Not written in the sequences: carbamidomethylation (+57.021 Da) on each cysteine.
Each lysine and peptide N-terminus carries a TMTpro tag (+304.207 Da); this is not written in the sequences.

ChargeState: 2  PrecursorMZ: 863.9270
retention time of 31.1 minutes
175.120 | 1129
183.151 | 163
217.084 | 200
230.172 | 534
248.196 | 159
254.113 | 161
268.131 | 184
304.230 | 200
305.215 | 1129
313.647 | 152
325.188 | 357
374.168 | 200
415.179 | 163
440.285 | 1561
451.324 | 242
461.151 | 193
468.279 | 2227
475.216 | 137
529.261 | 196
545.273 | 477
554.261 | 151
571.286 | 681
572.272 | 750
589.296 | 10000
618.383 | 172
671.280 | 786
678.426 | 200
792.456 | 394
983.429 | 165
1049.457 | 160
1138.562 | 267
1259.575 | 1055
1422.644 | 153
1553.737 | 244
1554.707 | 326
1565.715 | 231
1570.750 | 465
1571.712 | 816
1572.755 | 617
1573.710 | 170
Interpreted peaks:
y1	175.120
y5	589.296
y11	1259.575
b1	468.279
b3	678.426
b4	792.456
b7	1138.562
y3-NH3	374.168
y4-NH3	475.216
y5-H2O	571.286
y5-NH3	572.272
a1	440.285
SE internal	217.084
PLN internal	325.188
NCAD internal	461.151
cleaved tag	305.215
Leading candidate: YPLNCADPTSER
Confidence: highly likely, 90%
Mods: only the fixed ones
Mass error: +4.5 ppm
Explained intensity: 74%
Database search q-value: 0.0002
From protein: Tyrosine-protein phosphatase non-receptor type 11 (Ptpn11, P35235)
Protein's organism: Mus musculus
Order not shown by the fragments: P2-L3, C5-D7, P8-E11

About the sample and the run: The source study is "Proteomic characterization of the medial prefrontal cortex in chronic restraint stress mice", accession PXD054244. This sample is of Mus musculus origin. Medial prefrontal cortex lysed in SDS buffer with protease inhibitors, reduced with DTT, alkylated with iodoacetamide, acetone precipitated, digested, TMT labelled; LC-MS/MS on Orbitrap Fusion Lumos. Experimental condition: material: medial prefrontal cortex. Proteins were digested with trypsin. Tandem mass spectra were obtained on Orbitrap Fusion Lumos.